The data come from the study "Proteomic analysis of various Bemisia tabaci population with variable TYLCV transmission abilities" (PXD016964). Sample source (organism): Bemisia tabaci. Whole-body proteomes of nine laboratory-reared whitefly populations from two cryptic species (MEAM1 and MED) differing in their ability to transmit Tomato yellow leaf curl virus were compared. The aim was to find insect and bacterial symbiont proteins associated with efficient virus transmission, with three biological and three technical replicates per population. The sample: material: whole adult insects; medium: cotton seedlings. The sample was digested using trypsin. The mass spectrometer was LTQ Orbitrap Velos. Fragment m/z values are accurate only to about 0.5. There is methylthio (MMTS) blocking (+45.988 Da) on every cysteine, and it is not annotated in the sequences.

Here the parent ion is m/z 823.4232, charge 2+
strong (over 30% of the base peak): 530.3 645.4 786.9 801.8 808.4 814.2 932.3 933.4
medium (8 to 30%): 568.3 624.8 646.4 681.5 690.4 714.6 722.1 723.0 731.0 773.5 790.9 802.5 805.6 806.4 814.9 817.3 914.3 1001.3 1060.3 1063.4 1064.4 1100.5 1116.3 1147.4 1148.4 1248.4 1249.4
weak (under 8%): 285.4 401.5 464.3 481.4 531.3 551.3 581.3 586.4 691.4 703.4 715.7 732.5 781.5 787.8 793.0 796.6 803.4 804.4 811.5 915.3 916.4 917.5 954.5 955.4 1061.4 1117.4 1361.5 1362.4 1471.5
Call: GQVLTSKN[Deamidated]GDDEIIR, 0.98
Modified residues: deamidation on N8
Molecular formula: C68H116N20O27
Calculated monoisotopic mass: 1644.8319 Da
Error: -0.0 ppm
Backbone bonds with an ion: 10 of 14
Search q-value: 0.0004
Observed mass: 1644.832 Da
Assigned peaks: 530.3 y4 | 645.4 y5 | 817.3 y7 | 932.3 y8 | 1060.3 y9 | 1147.4 y10 | 1248.4 y11 | 624.8 y11++ | 1361.5 y12 | 681.5 y12++ | 731.0 y13++ | 586.4 b6 | 1001.3 b10 | 1116.3 b11 | 1471.5 b14 | 914.3 y8-H2O | 568.3 b6-H2O | 814.2 parent-H2O++ | 531.3 y4 iso1 | 646.4 y5 iso1 | 933.4 y8 iso1 | 1061.4 y9 iso1 | 1117.4 b11 iso1 | 1148.4 y10 iso1 | 1249.4 y11 iso1 | 1362.4 y12 iso1